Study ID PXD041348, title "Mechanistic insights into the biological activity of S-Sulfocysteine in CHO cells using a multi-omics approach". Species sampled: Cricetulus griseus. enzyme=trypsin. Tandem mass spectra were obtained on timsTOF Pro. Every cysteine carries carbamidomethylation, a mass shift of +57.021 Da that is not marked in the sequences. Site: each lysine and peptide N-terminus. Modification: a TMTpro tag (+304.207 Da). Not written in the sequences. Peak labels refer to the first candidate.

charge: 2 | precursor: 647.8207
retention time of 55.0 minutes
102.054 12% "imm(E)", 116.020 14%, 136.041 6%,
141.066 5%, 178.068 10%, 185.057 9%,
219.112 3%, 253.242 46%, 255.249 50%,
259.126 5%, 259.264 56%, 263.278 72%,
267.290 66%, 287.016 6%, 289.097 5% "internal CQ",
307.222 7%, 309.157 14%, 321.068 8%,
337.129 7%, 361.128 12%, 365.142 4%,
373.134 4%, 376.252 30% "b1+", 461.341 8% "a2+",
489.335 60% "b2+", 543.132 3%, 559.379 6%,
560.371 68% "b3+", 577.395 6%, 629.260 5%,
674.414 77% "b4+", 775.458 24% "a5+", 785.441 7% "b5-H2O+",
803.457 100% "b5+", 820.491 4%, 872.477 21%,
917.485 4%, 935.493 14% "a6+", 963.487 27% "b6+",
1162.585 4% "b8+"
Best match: AIANECQAN
Confidence: 99%
Elemental formula: C46[13C]7H88N14[15N]2O19S
Monoisotopic mass: 1293.6308 Da
Mass error: -3.0 ppm
Explained intensity: 49%
Cleavages seen: 7 of 8
Peptide ends: one end was not made by the enzyme
Order not fixed by the main ion series: Q7-A8